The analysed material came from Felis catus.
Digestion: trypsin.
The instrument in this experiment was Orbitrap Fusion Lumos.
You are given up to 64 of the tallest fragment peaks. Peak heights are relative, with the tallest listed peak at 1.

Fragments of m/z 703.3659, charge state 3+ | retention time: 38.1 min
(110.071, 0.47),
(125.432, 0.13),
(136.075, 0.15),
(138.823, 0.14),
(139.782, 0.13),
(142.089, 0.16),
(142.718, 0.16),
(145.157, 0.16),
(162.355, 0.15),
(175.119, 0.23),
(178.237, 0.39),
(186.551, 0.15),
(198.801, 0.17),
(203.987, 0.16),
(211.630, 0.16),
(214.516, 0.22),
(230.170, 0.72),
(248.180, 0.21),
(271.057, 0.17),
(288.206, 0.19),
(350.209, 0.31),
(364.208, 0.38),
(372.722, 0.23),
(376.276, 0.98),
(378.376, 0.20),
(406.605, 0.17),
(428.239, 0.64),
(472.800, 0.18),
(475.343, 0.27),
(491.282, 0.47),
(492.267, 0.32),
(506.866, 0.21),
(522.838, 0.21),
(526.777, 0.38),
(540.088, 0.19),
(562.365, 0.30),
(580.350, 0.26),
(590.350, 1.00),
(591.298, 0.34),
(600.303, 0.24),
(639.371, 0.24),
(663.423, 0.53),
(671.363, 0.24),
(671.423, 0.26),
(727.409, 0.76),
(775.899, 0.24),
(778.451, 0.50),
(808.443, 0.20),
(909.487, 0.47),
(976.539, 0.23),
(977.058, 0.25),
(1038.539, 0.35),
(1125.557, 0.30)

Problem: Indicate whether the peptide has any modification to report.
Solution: Yes, the following: a TMT 6/10/11-plex tag on the N-terminus and a TMT 6/10/11-plex tag on K14.

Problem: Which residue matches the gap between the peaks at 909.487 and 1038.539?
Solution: Gap of 129.052 observed, consistent with residue mass 129.043 for glutamate (E).

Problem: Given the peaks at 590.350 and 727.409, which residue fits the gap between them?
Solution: Delta = 137.059; match: histidine (H) (residue mass 137.059).

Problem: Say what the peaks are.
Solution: 110.07 imm(H), 230.17 intact tag, 364.21 b4++, 376.28 y1, 428.24 b5++, 475.34 y2, 491.28 b2, 492.27 b6++, 526.78 b7-H2O++, 590.35 b3, 591.30 b8-H2O++, 600.30 b8++, 663.42 y4, 727.41 b4, 778.45 y5, 909.49 y6, 1038.54 y7, 1125.56 y8

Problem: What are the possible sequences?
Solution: (+229.16)-FNVHQQSEMDTSVK(+229.16)
Estimated confidence: 99%

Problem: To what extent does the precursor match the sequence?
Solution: Using the theoretical m/z of 703.3664, one obtains an error of -0.7 ppm.